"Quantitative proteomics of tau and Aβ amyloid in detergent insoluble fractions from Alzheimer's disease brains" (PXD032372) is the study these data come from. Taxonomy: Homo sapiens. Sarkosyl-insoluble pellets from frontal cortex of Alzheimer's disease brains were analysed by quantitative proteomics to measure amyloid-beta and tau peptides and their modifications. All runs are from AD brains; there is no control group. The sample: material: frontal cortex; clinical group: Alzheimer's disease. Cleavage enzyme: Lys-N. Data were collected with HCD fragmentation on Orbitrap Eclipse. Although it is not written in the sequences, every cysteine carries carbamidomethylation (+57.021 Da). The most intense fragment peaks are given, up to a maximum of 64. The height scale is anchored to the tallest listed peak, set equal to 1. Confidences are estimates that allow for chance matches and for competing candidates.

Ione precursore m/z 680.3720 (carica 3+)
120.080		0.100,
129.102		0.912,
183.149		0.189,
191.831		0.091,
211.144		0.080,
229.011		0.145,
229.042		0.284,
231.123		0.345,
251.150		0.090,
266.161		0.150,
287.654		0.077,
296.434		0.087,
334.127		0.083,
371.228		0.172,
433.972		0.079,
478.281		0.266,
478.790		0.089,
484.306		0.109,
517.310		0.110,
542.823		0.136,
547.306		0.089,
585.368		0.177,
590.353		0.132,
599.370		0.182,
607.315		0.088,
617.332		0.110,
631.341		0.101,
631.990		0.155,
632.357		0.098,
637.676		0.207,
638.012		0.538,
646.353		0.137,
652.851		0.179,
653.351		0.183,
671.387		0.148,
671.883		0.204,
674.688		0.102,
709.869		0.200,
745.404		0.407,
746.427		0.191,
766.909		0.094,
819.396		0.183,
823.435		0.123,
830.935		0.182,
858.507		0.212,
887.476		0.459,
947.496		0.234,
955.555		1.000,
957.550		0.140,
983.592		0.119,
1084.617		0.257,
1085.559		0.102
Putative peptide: KHLEINPDHPIVETLRQ
Match probability: 0.99
Modified residues: none | Protein: Heat shock protein HSP 90-beta (HSP90AB1, P08238) | Organism: Homo sapiens | Precursor neutral mass: 2038.094 Da | Stretches of unproven order: E4-I5, P7-D8, I11-V12, T14-Q17
Explained peaks:
b2	266.161
y8²⁺	478.281
y4	517.310
y16³⁺	637.676
y5	646.353
y11²⁺	652.851
y11²⁺ M+1	653.351
parent-NH3³⁺	674.688
y12²⁺	709.869
y14²⁺	830.935
y7	858.507
y15²⁺	887.476
b8	947.496
y8	955.555